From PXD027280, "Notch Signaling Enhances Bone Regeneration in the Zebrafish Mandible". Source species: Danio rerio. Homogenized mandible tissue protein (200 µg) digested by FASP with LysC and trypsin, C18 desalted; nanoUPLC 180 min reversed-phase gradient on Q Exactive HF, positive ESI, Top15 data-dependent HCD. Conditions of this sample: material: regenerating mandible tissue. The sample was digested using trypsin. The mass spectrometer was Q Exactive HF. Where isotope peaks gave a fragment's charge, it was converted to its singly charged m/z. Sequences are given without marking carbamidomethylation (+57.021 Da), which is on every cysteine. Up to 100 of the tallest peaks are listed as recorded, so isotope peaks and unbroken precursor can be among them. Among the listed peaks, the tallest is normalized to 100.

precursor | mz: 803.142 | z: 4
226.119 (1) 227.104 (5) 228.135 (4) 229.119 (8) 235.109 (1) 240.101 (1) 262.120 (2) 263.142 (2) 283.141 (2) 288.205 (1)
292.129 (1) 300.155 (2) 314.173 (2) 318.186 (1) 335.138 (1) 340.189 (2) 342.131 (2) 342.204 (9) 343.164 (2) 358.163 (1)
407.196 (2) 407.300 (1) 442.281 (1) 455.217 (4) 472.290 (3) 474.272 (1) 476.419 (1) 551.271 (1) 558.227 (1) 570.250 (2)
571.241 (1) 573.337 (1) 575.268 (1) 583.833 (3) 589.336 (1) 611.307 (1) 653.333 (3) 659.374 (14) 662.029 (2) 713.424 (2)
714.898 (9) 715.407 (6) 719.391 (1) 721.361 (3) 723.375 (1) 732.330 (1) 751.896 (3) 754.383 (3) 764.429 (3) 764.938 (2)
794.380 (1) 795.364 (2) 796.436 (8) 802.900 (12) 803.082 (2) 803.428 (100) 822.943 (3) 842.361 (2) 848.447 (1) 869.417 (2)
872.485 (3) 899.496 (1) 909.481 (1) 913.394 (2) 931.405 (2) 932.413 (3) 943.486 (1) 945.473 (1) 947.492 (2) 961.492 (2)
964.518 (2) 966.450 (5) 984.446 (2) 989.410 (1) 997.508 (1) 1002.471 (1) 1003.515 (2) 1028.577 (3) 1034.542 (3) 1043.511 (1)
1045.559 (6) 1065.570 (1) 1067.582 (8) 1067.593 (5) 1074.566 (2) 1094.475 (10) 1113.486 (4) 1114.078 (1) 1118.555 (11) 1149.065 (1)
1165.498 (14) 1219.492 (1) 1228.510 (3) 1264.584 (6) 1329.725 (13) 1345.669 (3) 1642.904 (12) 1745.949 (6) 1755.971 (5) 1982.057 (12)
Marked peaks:
mz,ion
288.205,y(2) +LR
659.374,y(5) +PHH
796.436,y(6) +H
1067.582,y(9) +GTI
583.833,y(10)²⁺ +V
1329.725,y(11) +Y
714.898,y(12)²⁺ +V
764.429,y(13)²⁺ +V
1642.904,y(14) +D
1755.971,y(15) +I
1982.057,y(17) +PE
1149.065,y(20)²⁺ +AED
235.109,b(2) +AY
292.129,b(3) +G
913.394,b(8)
984.446,b(9) +A
1113.486,b(10) +E
1228.510,b(11) +D
314.173,int. ELA
340.189,int. PEI
342.131,int. EDP
358.163,int. EID
455.217,int. DPEI
Peptide call: AYGSYEELAEDPEIDVVYVGTIHPHHLR
Conf.: almost certain, 99%
Theoretical neutral mass: 3208.5465 Da | Backbone bonds with an ion: 16 of 27 | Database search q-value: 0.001